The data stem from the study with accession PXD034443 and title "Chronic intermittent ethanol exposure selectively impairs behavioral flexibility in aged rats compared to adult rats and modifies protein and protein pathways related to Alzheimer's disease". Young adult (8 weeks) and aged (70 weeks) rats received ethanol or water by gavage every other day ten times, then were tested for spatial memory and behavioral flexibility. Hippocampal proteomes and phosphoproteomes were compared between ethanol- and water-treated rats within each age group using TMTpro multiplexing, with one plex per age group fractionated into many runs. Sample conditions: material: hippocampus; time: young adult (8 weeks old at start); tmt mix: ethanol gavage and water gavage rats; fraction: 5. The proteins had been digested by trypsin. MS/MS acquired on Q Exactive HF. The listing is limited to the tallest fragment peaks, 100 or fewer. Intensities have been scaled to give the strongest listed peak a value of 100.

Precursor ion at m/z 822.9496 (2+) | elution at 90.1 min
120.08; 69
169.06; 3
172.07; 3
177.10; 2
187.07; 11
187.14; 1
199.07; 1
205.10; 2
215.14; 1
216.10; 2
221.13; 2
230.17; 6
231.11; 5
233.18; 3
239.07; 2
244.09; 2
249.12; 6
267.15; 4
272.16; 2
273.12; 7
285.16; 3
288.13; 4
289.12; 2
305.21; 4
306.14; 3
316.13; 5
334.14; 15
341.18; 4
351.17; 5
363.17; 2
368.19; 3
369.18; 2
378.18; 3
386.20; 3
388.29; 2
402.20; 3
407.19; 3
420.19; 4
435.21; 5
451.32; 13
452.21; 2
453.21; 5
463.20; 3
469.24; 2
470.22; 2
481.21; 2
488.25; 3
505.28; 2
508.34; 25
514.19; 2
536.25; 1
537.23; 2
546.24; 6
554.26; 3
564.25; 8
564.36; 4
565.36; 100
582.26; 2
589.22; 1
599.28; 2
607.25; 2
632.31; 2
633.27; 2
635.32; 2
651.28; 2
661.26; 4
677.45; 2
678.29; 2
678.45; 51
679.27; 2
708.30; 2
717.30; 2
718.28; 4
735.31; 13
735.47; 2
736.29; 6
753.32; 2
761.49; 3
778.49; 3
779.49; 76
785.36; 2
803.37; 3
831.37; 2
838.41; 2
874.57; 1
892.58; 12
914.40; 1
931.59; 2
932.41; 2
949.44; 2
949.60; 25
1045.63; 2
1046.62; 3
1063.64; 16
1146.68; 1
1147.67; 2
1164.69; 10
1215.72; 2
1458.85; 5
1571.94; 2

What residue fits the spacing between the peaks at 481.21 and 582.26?
The residue matching the gap of 101.05 is threonine (T), residue mass 101.05.

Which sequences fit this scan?
EGFFTNGLTLGGK[TMTpro] [99%]

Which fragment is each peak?
451.32: y1+; 508.34: y2+; 565.36: y3+; 678.45: y4+; 779.49: y5+; 892.58: y6+; 949.60: y7+; 1063.64: y8+; 1164.69: y9+; 187.07: b2+; 334.14: b3+; 481.21: b4+; 582.26: b5+; 753.32: b7+; 761.49: y5-H2O+; 874.57: y6-H2O+; 931.59: y7-H2O+; 1045.63: y8-H2O+; 1046.62: y8-NH3+; 1146.68: y9-H2O+; 1147.67: y9-NH3+; 169.06: b2-H2O+; 316.13: b3-H2O+; 463.20: b4-H2O+; 564.25: b5-H2O+; 678.29: b6-H2O+; 679.27: b6-NH3+; 735.31: b7-H2O+; 736.29: b7-NH3+; 949.44: b9-H2O+; 306.14: a3+; 453.21: a4+; 554.26: a5+; 172.07: int NG; 177.10: int GF-CO; 187.14: int LT-CO; 205.10: int GF; 215.14: int LT; 216.10: int TN; 221.13: int FT-CO; 231.11: int FT-H2O; 249.12: int FT; 272.16: int GLT; 273.12: int TNG; 285.16: int NGL; 363.17: int FTN; 386.20: int TNGL; 420.19: int FTNG; 120.08: imm(F); 305.21: tag ion

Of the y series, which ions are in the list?
y1, y2, y3, y4, y5, y6, y7, y8 and y9.

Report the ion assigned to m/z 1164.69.
The ion y9+ gives the peak at m/z 1164.69; it corresponds to the last 9 residues (TNGLTLGGK), charge 1+.

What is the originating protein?
Profilin-2 (Pfn2, Q9EPC6), residues 57 to 69.

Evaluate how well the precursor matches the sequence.
Using the theoretical m/z of 822.9495, one obtains an error of +0.2 ppm.